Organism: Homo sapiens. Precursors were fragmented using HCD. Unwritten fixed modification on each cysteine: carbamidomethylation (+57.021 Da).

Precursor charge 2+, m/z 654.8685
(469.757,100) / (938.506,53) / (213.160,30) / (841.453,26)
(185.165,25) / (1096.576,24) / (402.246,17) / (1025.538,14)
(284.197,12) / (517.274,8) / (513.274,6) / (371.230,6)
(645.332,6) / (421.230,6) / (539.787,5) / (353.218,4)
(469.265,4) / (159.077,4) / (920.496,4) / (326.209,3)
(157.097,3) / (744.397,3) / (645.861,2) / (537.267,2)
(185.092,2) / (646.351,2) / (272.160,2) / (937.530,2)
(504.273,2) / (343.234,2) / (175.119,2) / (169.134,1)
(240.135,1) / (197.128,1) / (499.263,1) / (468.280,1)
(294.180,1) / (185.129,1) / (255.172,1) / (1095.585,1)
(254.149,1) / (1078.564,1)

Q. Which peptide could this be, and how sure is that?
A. VLASPPVQN[Deamidated]GGLR
How sure: near certain

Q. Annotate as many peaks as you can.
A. 157.097 is int(SP-CO), 159.077 is int(AS), 169.134 is int(PV-CO), 175.119 is y1, 185.092 is int(SP), 185.129 is int(LA), 185.165 is a2, 197.128 is int(PV), 213.160 is b2, 254.149 is int(LAS-H2O), 272.160 is int(LAS), 284.197 is b3, 294.180 is int(PPV), 343.234 is a4, 353.218 is b4-H2O, 371.230 is b4, 402.246 is y4, 421.230 is y8²⁺, 468.280 is b5, 469.757 is y9²⁺, 504.273 is y10-H2O²⁺, 513.274 is y10²⁺, 517.274 is y5, 537.267 is int(PPVQN[Deamidated]), 539.787 is y11-H2O²⁺, 645.332 is y6, 645.861 is precursor-H2O²⁺, 646.351 is precursor-NH3²⁺, 744.397 is y7, 841.453 is y8, 938.506 is y9, 1025.538 is y10, 1078.564 is y11-H2O, 1096.576 is y11

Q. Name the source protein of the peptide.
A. RELT-like protein 2 (RELL2, Q8NC24), residues 231 to 243.

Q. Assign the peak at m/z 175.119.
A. Ion y1 is the peak at m/z 175.119: the last residue (R), charge 1+.